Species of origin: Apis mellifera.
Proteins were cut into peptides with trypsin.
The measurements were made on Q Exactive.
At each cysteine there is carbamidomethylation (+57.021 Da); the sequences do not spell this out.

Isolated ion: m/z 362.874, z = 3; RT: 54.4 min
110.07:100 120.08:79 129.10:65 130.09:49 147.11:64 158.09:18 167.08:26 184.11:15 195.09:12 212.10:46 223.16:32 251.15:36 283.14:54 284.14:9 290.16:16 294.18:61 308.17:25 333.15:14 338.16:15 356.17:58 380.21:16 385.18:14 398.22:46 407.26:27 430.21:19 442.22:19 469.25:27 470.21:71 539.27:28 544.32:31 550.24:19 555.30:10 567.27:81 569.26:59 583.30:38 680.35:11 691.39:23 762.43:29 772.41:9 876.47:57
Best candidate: LPNAFHIFK, probability 0.99
PTMs: none
Formula: C54H79N13O11
Calculated monoisotopic mass: 1085.6022 Da
Share of listed intensity explained: 68%
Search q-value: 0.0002
Taxon: Apis mellifera
Stretches of unproven order: L1-P2
Ion assignments: imm. H 110.07, imm. F 120.08, y1-H2O+ 129.10, y1-NH3+ 130.09, y1+ 147.11, internal-PNA 283.14, y2+ 294.18, internal-NAF 333.15, internal-AFH 356.17, internal-FHI 398.22, y3+ 407.26, internal-PNAF 430.21, internal-AFHI 469.25, internal-NAFH 470.21, y4+ 544.32, internal-PNAFH 567.27, b6+ 680.35, y5+ 691.39, y6+ 762.43, y7+ 876.47